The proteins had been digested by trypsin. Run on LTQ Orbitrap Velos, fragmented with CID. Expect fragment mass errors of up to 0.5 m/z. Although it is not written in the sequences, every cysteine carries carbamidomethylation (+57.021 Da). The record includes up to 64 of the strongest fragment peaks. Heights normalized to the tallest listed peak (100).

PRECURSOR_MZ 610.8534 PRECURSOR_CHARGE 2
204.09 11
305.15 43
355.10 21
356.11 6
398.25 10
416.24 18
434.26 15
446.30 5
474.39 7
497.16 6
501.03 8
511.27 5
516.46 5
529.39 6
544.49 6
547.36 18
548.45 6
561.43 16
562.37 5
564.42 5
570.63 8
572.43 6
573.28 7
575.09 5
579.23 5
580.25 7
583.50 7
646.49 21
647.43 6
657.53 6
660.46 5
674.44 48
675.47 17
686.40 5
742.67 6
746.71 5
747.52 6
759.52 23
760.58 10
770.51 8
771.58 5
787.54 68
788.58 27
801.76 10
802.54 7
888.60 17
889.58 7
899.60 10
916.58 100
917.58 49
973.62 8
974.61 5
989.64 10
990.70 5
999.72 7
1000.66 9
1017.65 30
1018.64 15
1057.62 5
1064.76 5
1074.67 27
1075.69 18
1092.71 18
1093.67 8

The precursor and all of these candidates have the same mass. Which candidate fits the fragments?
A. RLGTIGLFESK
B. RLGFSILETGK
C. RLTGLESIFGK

The answer is RLGFSILETGK, option B. Matched ions (b and y): 3 for A, 14 for B and 4 for C.

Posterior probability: 99%
Annotation: y2 at 204.09, y3 at 305.15, y4-H2O at 416.24, y4 at 434.26, a4 at 446.30, b4 at 474.39, y5-H2O at 529.39, y5 at 547.36, y5 isotope at 548.45, b5 at 561.43, b5 isotope at 562.37, a6 at 646.49, b6-NH3 at 657.53, y6 at 660.46, b6 at 674.44, b6 isotope at 675.47, y7 at 747.52, a7 at 759.52, b7-NH3 at 770.51, b7 at 787.54, b7 isotope at 788.58, a8 at 888.60, b8-NH3 at 899.60, b8 at 916.58, b8 isotope at 917.58, a9 at 989.64, b9-H2O at 999.72, b9-NH3 at 1000.66, b9 at 1017.65, b9 isotope at 1018.64, b10-NH3 at 1057.62, y10 at 1064.76, b10 at 1074.67, b10 isotope at 1075.69